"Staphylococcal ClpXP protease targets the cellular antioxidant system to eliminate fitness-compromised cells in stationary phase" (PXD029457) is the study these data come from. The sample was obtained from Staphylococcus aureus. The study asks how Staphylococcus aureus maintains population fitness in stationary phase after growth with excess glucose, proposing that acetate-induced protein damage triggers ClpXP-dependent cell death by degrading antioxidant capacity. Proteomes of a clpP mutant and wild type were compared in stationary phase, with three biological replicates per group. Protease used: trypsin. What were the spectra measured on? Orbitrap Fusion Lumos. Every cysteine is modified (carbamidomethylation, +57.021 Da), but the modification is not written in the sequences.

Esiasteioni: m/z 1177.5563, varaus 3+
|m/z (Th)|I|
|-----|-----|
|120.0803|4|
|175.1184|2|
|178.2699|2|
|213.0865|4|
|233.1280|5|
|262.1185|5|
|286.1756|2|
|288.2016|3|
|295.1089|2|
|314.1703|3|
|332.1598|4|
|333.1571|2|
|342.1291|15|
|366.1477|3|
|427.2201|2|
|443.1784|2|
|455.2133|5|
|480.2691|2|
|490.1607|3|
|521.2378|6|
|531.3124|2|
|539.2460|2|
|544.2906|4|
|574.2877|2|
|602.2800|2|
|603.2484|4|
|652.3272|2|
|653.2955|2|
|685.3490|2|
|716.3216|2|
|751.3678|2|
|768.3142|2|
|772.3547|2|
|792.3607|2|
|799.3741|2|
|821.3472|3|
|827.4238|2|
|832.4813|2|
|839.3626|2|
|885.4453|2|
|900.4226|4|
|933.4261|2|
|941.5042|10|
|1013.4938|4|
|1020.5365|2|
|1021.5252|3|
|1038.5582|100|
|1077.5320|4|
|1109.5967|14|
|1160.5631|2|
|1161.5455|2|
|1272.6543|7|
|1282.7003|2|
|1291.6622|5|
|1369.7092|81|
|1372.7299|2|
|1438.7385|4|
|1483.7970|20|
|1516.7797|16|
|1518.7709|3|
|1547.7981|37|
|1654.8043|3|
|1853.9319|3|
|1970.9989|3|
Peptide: M(+15.99)FASSLDAMFNDLTPDEIFPYAPPQGIEELR - good, 90%
Calculated monoisotopic mass: 3529.6422 Da | Explained intensity: 66% | Residues whose order the peaks leave open: M1-F2, S4-L6, M9-T14, P15-I18, P24-E29
Fragment ions: 120.0803 immonium F; 175.1184 y1; 213.0865 internal PD; 262.1185 internal FN; 288.2016 y2; 295.1089 b2; 332.1598 internal PYA; 342.1291 internal PDE; 366.1477 b3; 427.2201 internal DLTP; 443.1784 internal TPDE; 455.2133 internal PDEI; 602.2800 internal PDEIF; 653.2955 b6; 768.3142 b7; 821.3472 b8-H2O; 827.4238 y7-NH3; 839.3626 b8; 941.5042 y8; 1020.5365 y9-H2O; 1021.5252 y9-NH3; 1038.5582 y9; 1109.5967 y10; 1272.6543 y11; 1369.7092 y12; 1516.7797 y13; 1970.9989 y17